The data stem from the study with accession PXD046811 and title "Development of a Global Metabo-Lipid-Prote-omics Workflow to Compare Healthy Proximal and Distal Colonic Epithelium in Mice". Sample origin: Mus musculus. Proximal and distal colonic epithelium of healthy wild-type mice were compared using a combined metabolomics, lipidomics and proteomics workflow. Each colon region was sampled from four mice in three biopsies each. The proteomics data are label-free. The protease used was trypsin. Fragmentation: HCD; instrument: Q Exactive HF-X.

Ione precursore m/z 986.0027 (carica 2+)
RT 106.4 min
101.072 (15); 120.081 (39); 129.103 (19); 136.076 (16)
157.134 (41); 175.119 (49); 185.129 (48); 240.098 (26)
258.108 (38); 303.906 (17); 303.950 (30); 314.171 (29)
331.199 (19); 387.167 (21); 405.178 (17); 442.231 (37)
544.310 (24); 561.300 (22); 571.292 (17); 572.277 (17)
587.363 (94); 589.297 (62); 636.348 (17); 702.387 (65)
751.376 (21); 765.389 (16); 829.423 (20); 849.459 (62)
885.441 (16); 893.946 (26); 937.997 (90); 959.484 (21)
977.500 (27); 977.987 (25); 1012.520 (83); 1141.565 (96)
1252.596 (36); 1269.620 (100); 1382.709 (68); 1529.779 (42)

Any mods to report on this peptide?
None.

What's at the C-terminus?
Arginine [R].

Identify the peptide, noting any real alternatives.
* ALEQFLQEYFDGNLKR (99%)

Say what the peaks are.
- b10, 1269.62
- y9, 1141.57
- y5, 587.36
- y8, 1012.52
- y11, 1382.71
- b6, 702.39
- y7, 849.46
- b5, 589.30
- y1, 175.12
- b2, 185.13
- y12, 1529.78
- a2, 157.13
- imm. F, 120.08
- int. EQ, 258.11
- b4, 442.23
- b10-NH3, 1252.60
- b3, 314.17
- int. EQ-H2O, 240.10
- y14^2, 893.95
- a5, 561.30
- int. EQF-H2O, 387.17
- b8, 959.48
- y13^2, 829.42
- b5-NH3, 572.28
- int. EQF, 405.18
- y9^2, 571.29
- y12^2, 765.39
- imm. Y, 136.08
- imm. Q, 101.07

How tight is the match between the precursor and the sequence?
By calculation the m/z is 986.0022, which means an error of +0.5 ppm.

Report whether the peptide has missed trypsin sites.
Missed cleavages: 1; C-terminal to K15.

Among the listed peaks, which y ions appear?
y1, y5, y7, y8, y9, y11, y12, y13 and y14.